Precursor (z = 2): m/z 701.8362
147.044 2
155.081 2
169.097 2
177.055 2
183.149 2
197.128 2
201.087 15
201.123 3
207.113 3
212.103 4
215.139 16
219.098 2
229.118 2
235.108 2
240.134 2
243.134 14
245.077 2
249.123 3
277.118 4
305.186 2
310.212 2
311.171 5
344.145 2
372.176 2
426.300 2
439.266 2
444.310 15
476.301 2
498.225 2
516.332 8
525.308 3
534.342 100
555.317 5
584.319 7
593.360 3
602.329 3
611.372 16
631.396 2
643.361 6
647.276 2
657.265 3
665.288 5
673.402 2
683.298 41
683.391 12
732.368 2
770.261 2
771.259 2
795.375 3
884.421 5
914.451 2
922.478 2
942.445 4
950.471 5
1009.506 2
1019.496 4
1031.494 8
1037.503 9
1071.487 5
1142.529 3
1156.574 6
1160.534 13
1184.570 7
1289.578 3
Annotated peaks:
219.098: y2 +EA
884.421: y8
1031.494: y9 +F
1160.534: y10 +E
1289.578: y11 +E
243.134: b2 +LE
372.176: b3 +E
732.368: b6 +FGR
950.471: b8 +FA
1037.503: b9 +S
1184.570: b10 +F
201.087: y2-H2O
1142.529: y10-H2O
1019.496: b9-H2O
215.139: a2
922.478: a8
1009.506: a9
1156.574: a10
Peptide call: LEEFGRFASFEA (prob. 0.99)
PTMs: none
Matched intensity: 28%
Backbone bonds with an ion: 8 of 11
From protein: HLA class II histocompatibility antigen, DR alpha chain (HLA-DRA, P01903)
Position in protein: 70-81
Species: Homo sapiens
Observed mass: 1401.658 Da

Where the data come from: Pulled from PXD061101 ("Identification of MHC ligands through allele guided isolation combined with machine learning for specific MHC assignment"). The sample originates from Homo sapiens. Sample conditions: strain: LP-1; material: cell line MHC class I immunopeptides; extract: 35% acetonitrile C18 elution. A protease was not used on the sample before the peptides were measured. The instrument in this experiment was Q Exactive; ions were fragmented by HCD.